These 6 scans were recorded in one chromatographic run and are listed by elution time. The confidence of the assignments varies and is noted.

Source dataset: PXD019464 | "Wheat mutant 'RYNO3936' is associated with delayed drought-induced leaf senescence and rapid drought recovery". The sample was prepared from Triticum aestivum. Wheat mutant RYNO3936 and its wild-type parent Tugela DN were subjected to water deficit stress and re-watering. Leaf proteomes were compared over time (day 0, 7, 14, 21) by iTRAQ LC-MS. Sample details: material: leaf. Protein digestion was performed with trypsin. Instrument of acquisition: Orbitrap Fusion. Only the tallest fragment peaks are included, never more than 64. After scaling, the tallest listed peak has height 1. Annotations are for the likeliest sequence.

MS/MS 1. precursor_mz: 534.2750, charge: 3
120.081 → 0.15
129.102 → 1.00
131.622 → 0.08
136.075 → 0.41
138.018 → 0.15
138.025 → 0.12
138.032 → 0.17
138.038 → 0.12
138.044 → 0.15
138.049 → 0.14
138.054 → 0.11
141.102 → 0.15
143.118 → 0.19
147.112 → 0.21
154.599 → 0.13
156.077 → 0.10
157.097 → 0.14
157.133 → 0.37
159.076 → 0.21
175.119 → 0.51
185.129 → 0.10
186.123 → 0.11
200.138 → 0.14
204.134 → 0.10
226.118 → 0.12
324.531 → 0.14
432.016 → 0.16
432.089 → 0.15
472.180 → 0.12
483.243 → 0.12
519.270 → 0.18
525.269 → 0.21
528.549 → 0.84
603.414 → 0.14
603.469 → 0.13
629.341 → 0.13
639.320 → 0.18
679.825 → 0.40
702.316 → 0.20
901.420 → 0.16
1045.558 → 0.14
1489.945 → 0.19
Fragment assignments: none made
Best candidate: unidentified

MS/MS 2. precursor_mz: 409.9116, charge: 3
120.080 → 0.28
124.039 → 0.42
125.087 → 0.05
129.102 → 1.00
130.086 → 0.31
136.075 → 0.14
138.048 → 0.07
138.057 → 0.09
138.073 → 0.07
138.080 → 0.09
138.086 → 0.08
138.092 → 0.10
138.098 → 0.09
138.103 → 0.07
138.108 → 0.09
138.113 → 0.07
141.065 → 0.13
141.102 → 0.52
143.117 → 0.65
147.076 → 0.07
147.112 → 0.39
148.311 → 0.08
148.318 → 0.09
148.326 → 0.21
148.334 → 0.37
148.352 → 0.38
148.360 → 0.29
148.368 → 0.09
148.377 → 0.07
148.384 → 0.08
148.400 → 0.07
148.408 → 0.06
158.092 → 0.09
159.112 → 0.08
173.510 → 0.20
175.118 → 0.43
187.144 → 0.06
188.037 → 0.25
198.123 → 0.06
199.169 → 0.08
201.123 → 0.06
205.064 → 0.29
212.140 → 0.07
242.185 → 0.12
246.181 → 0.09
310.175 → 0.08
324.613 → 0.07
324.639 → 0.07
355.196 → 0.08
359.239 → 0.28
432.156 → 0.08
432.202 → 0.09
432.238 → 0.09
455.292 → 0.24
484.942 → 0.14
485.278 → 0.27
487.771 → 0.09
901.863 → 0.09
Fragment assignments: none made
Best candidate: no reliable match

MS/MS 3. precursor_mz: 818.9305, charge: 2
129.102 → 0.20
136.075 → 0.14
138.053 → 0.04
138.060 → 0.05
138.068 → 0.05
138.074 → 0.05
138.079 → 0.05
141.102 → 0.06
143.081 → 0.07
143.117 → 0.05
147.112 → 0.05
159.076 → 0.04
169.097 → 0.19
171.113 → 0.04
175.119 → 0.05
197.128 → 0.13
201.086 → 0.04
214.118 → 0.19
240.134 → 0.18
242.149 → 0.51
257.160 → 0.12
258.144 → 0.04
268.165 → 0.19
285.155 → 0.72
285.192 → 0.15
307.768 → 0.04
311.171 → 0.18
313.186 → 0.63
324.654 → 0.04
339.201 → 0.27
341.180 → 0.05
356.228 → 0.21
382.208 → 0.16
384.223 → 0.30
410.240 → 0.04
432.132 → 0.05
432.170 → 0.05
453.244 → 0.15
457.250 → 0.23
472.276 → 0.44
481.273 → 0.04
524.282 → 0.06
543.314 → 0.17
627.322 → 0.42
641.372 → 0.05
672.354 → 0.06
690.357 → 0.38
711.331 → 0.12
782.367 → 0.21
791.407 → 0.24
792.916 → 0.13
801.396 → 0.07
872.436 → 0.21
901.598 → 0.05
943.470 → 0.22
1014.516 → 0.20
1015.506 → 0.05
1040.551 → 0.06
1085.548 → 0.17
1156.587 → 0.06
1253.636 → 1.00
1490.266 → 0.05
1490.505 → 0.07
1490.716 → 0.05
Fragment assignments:
y1	147.11
y12	1156.59
y13	1253.64
y13++	627.32
b2	143.08
b3	214.12
b5	384.22
b6	481.27
y1-H2O	129.10
a5	356.23
internal AGI	242.15
internal GIP	268.17
internal AAGI	313.19
internal AGIP	339.20
Best candidate: AAAGIPGDLDGDAVAVPK
P(correct): 60%
Other possibilities: anything else - 40%

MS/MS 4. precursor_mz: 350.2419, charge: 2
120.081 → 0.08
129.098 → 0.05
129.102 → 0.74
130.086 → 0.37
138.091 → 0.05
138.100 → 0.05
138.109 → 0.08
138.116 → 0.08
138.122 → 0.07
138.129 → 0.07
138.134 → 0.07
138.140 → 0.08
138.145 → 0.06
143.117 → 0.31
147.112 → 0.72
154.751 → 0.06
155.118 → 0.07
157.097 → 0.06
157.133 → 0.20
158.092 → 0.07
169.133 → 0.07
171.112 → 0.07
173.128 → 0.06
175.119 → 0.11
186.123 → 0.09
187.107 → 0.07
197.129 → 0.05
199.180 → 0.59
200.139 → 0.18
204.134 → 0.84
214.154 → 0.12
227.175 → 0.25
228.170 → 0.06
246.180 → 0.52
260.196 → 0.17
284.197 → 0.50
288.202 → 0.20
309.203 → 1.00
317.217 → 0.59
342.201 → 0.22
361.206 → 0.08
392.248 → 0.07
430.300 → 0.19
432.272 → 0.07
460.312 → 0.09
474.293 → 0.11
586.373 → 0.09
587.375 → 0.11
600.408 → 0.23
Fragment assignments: none made
Best candidate: no reliable match

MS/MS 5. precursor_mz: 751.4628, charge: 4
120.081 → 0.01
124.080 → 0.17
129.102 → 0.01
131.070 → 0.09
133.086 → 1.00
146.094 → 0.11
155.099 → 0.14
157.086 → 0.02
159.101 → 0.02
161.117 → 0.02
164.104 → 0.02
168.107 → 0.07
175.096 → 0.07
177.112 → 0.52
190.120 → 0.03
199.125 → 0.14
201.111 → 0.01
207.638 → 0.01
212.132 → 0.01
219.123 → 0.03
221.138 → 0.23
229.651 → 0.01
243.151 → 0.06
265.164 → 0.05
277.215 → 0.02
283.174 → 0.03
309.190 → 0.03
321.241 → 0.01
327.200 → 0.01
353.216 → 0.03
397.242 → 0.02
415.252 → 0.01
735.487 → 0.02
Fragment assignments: none made
Best candidate: unassigned

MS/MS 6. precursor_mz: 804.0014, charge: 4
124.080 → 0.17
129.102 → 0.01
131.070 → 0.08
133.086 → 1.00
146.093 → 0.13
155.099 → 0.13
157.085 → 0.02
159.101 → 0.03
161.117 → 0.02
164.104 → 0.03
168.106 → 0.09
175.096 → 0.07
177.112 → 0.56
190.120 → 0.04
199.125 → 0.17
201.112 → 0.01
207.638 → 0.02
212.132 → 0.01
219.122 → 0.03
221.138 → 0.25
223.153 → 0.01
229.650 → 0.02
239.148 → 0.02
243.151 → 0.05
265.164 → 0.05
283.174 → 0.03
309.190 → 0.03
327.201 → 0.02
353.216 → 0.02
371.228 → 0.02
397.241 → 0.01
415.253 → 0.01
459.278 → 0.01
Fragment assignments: none made
Best candidate: unknown